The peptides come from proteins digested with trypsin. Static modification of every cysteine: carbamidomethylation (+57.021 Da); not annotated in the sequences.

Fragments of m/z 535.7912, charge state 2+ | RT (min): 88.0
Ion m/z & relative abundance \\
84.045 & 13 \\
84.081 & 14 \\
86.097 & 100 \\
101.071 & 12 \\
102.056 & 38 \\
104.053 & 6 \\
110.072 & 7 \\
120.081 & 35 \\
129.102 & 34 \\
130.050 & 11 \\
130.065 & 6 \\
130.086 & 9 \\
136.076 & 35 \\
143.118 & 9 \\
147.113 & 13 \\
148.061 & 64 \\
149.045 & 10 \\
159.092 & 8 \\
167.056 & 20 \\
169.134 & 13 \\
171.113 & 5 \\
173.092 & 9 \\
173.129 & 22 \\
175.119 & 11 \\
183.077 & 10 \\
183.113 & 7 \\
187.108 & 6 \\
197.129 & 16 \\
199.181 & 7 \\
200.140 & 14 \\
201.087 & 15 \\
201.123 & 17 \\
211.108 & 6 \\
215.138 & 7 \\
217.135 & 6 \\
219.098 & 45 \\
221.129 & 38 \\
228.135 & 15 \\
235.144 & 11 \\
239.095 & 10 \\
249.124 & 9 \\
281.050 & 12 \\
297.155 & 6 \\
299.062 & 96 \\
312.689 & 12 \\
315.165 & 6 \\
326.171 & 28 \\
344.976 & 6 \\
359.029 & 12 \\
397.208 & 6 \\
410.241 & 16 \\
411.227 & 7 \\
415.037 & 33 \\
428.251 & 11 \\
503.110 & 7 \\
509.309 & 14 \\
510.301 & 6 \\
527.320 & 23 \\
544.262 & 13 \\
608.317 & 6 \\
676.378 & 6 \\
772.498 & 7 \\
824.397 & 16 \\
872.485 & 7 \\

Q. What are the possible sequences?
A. QVSIVPVEAE (confidence 0.99)

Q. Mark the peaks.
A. 148.061 y1; 219.098 y2; 544.262 y5; 228.135 b2; 315.165 b3; 428.251 b4; 527.320 b5; 130.050 y1-H2O; 201.087 y2-H2O; 211.108 b2-NH3; 297.155 b3-H2O; 410.241 b4-H2O; 411.227 b4-NH3; 509.309 b5-H2O; 101.071 a1; 200.140 a2; 326.171 internal PVE; 397.208 internal PVEA; 84.045 imm. E-H2O; 86.097 imm. L/I; 102.056 imm. E

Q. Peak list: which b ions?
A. b2, b3, b4 and b5.